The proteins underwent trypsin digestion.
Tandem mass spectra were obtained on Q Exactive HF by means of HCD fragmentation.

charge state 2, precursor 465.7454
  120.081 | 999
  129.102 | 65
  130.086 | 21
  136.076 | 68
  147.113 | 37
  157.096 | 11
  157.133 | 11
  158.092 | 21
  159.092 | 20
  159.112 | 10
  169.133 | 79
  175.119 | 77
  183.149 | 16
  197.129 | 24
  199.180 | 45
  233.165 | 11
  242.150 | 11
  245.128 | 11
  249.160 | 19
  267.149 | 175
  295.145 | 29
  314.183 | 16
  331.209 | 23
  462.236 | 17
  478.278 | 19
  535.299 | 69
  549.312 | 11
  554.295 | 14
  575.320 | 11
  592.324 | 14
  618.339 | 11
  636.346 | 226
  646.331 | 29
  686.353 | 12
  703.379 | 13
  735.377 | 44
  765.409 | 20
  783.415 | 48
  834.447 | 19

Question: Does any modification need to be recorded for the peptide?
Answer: No, there is none to report.

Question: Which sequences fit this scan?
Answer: FFTGFGVR
Confidence: firm, 99%

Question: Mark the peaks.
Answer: [(120.08, "imm(F)"), (129.10, "int. GV-CO"), (157.10, "int. GV"), (158.09, "y1-NH3"), (175.12, "y1"), (267.15, "a2"), (295.15, "b2"), (314.18, "y3-NH3"), (331.21, "y3"), (478.28, "y4"), (535.30, "y5"), (618.34, "y6-H2O"), (636.35, "y6"), (765.41, "y7-H2O"), (783.42, "y7")]

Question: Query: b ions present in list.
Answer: b2.